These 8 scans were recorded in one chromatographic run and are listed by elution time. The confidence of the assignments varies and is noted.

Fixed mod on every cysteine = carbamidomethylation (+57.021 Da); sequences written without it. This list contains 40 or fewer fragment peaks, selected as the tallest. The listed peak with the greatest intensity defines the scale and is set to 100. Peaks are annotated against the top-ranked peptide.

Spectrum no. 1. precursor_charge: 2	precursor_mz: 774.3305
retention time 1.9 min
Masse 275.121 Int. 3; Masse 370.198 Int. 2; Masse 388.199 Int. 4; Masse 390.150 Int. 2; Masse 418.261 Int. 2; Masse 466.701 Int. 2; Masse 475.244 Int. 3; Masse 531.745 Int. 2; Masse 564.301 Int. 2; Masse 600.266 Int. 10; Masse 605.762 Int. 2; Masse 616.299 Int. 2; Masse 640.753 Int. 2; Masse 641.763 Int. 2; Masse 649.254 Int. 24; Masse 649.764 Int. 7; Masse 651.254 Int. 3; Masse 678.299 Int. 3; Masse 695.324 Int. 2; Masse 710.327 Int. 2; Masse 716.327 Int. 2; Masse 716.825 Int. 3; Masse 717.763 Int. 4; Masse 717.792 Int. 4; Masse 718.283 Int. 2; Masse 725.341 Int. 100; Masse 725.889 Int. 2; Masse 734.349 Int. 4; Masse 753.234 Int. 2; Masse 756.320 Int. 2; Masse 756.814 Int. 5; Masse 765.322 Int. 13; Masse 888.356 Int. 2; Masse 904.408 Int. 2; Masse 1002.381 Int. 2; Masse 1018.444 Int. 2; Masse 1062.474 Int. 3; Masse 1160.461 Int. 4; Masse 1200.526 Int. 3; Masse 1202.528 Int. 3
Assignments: 1002.381 y8+, 1160.461 y10+ +SA, 649.254 y11++ +H, 717.792 y12++ +H, 475.244 b4+, 904.408 y8-H3PO4+, 1062.474 y10-H3PO4+, 531.745 y10-H3PO4++, 600.266 y11-H3PO4++, 640.753 y11-NH3++, 370.198 b3-H2O+, 725.341 p-H3PO4++, 765.322 p-H2O++
Suggested sequence: LHHSAS(ph)DTSDKNR
ID confidence: uncertain
Other possibilities: LHHSASDTS(ph)DKNR (outside chance); LHHSASDT(ph)SDKNR (outside chance)
The doubt is over which residue is modified.

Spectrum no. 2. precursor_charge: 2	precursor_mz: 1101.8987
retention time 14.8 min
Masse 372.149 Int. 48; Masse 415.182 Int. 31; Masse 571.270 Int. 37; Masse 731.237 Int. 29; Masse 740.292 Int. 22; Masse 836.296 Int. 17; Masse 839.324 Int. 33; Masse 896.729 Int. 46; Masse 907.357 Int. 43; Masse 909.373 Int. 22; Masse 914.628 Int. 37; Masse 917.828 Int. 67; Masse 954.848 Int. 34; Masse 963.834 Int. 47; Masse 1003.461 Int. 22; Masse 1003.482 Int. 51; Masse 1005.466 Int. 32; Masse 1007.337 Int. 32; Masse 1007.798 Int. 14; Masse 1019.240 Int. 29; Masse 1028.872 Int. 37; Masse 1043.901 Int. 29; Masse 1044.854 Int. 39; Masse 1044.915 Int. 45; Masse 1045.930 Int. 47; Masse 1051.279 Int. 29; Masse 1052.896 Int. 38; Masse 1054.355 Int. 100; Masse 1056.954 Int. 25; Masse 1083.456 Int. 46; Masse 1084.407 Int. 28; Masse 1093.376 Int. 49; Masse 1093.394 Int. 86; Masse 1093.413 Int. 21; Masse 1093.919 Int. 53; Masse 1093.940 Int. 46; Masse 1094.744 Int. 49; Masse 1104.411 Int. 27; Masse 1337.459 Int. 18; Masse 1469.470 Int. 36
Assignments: 1007.337 y8+, 415.182 b4+, 963.834 b17++, 954.848 b17-H2O++, 1052.896 p-H3PO4++, 1093.394 p-NH3++
Suggested sequence: LEGDRSEGS(ph)GQENENEDEE
ID confidence: uncertain
Other possibilities: LEGDRS(ph)EGSGQENENEDEE (outside chance)
The doubt is over which residue is modified.

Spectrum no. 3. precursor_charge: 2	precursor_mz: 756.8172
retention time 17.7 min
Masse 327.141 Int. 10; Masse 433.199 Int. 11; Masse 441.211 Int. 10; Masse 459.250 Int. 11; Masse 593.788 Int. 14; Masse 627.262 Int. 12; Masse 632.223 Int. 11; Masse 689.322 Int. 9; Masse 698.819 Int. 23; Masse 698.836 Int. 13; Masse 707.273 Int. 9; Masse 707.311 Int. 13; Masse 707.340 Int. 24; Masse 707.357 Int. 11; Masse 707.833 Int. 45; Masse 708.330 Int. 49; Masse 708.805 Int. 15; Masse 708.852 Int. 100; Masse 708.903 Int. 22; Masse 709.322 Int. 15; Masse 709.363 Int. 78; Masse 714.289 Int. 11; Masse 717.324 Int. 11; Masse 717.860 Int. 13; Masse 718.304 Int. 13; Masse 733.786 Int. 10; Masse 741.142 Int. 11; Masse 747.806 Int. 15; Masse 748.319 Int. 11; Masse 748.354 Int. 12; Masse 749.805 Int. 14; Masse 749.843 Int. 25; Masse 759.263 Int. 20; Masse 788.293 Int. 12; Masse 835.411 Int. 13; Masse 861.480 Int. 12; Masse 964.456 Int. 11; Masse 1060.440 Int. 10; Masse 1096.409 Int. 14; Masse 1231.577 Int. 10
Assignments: 707.340 y7+, 1060.440 y10+ +S(ph)SV, 689.322 y7-H2O+, 708.330 b7-H3PO4+, 788.293 b7-H2O+, 707.833 p-H3PO4++, 747.806 p-H2O++, 748.319 p-NH3++
Suggested sequence: HDSLS(ph)SVPSSSSSR
ID confidence: outside chance
Other possibilities: HDSLSS(ph)VPSSSSSR (outside chance); HDS(ph)LSSVPSSSSSR (outside chance)
The doubt is over which residue is modified.

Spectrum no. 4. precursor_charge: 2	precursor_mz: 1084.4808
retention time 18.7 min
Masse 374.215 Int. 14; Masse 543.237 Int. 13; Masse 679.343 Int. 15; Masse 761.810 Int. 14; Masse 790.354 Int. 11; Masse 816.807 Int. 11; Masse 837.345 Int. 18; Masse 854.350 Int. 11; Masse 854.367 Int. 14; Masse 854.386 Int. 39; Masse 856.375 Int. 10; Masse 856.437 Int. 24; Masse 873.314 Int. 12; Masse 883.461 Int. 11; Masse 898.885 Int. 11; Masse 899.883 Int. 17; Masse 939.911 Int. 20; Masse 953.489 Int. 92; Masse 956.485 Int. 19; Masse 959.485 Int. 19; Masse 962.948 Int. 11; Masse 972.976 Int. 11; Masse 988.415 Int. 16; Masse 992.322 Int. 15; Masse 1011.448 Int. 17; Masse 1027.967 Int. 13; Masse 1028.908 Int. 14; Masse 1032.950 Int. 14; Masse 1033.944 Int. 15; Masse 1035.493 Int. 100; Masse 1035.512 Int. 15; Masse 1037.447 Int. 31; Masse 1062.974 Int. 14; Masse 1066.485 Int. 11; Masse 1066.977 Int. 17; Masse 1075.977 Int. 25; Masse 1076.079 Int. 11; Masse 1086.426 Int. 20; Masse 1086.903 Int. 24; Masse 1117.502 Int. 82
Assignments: 856.437 y8+, 953.489 y9+ +P, 854.367 b8+, 1011.448 b19++, 837.345 b8-NH3+, 1117.502 b11-H3PO4+, 1035.493 p-H3PO4++, 1075.977 p-NH3++
Suggested sequence: GHTDTEGRPPS(ph)PPPTSTPEK
ID confidence: uncertain

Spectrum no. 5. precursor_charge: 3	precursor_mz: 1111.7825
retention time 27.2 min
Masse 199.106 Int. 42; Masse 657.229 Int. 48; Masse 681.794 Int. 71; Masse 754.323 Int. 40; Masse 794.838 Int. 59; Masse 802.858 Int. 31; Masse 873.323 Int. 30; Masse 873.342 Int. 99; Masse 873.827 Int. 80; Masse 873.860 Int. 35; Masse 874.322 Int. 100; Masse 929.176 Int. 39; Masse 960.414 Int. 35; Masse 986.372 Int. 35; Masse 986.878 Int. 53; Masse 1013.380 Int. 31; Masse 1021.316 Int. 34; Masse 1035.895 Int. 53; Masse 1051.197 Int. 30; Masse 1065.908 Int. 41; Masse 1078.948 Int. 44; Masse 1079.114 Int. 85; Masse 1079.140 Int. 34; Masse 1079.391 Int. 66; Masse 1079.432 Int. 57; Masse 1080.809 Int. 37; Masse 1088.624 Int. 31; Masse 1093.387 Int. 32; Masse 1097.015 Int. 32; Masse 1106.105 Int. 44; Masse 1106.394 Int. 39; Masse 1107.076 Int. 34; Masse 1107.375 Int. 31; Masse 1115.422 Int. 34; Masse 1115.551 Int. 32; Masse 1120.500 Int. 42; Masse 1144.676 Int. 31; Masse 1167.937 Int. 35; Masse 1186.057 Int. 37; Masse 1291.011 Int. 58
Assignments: 681.794 y12++, 794.838 y14++ +PE, 754.323 b7+, 1120.500 b10+ +TQH, 873.323 b15++, 986.372 b17++ +PE, 1079.114 p-H3PO4+++, 1106.105 p-NH3+++, 986.878 b17++ isotope
Suggested sequence: RCPAPGDTQHS(ph)EEAEPEPSQEAESGSWER
ID confidence: uncertain
Other possibilities: RCPAPGDT(ph)QHSEEAEPEPSQEAESGSWER (outside chance)
The doubt is over which residue is modified.

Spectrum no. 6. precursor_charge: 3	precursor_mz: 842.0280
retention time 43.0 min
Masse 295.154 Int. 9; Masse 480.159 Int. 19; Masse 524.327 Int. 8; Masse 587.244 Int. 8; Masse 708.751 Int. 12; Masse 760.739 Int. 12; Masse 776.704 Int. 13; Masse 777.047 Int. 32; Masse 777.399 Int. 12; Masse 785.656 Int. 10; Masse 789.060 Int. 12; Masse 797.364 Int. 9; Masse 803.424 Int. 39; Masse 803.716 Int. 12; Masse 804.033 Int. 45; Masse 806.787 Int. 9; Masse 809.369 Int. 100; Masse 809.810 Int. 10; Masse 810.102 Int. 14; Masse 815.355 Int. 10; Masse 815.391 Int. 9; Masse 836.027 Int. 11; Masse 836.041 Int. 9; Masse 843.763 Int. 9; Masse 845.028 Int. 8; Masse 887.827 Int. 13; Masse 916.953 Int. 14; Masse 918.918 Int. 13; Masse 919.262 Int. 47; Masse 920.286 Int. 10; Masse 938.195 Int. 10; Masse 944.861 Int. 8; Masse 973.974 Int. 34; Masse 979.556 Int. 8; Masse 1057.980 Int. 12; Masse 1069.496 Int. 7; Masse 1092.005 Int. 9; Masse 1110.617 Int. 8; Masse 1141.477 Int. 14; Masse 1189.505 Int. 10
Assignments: 524.327 y4+, 979.556 y8+, 803.424 y13++, 973.974 y16++ +PED, 919.262 b7+, 708.751 b11++, 916.953 y15-NH3++, 1092.005 y18-H2O++, 480.159 b4-H3PO4+, 809.369 p-H3PO4+++, 836.027 p-H2O+++
Suggested sequence: RS(ph)SS(ph)PEDPERDEEVLNHVLR
ID confidence: uncertain
Other possibilities: RSS(ph)S(ph)PEDPERDEEVLNHVLR (outside chance)
The doubt is over which residue is modified.

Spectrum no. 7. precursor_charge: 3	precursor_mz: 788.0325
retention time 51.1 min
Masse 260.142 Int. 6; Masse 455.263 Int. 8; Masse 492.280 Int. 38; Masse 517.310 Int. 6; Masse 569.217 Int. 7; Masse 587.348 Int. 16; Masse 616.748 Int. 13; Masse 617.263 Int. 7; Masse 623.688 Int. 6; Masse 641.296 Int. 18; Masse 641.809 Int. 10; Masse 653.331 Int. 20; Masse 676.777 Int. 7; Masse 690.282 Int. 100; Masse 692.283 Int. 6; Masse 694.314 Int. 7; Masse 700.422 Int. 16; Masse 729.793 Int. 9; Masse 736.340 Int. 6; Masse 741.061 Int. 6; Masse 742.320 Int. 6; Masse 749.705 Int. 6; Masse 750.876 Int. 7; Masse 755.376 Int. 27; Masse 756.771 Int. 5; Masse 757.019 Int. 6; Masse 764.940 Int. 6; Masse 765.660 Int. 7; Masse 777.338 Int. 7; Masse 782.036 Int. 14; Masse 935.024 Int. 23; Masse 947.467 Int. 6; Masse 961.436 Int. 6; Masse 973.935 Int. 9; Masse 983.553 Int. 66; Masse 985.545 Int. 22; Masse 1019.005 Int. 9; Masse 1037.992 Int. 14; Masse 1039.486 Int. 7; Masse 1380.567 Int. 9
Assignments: 587.348 y5+, 700.422 y6+ +L, 983.553 y9+ +PGE, 492.280 y9++, 973.935 y18++, 1037.992 y19++ +K, 569.217 b10++, 690.282 b12++ +LE, 616.748 b11-H2O++, 617.263 b11-NH3++, 641.296 b12-H3PO4++, 729.793 b13-H2O++, 260.142 a2+, 755.376 p-H3PO4+++, 782.036 p-H2O+++
Suggested sequence: TWKGSDHS(ph)ASLEPGELAELVR
ID confidence: outside chance
Other possibilities: TWKGS(ph)DHSASLEPGELAELVR (outside chance); TWKGSDHSAS(ph)LEPGELAELVR (outside chance)
The doubt is over which residue is modified.

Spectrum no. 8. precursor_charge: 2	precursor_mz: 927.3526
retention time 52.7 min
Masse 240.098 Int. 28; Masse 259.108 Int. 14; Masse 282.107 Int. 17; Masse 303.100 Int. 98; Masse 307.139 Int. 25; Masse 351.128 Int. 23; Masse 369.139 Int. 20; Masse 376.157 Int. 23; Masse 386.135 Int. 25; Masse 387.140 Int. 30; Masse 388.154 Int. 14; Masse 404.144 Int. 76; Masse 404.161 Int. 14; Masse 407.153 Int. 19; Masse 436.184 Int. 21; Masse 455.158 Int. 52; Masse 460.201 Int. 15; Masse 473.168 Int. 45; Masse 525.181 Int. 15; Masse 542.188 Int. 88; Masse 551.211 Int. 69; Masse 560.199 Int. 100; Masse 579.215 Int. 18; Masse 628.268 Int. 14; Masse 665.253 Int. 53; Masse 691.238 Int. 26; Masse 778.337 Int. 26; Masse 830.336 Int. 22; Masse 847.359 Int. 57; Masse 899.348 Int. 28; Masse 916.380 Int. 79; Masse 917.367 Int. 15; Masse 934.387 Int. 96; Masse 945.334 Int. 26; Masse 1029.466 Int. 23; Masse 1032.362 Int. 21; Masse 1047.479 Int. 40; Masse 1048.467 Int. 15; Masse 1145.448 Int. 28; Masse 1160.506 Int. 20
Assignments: 307.139 y2+ +CK, 436.184 y3+ +E, 551.211 y4+ +D, 665.253 y5+ +N, 778.337 y6+ +L, 945.334 y7+ +S(ph), 473.168 y7++, 1032.362 y8+ +S, 1145.448 y9+ +L, 303.100 b2+ +(ac)-ME, 404.144 b3+ +T, 847.359 y7-H3PO4+, 934.387 y8-H3PO4+, 1047.479 y9-H3PO4+, 386.135 b3-H2O+, 560.199 b5-H2O+, 691.238 b6-H2O+, 376.157 a3+
Suggested sequence: (ac)-METSSMLSS(ph)LNDECK
ID confidence: probable
Other possibilities: (ac)-METSSMLS(ph)SLNDECK (outside chance)
The doubt is over which residue is modified.
Elemental formula: C69H117N18O33PS3; Precursor mass error: -1.3 ppm

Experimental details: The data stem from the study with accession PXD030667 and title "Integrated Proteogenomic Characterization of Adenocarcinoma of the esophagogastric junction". Species of origin: Homo sapiens. The peptides result from digestion with trypsin. Source instrument: autoflex.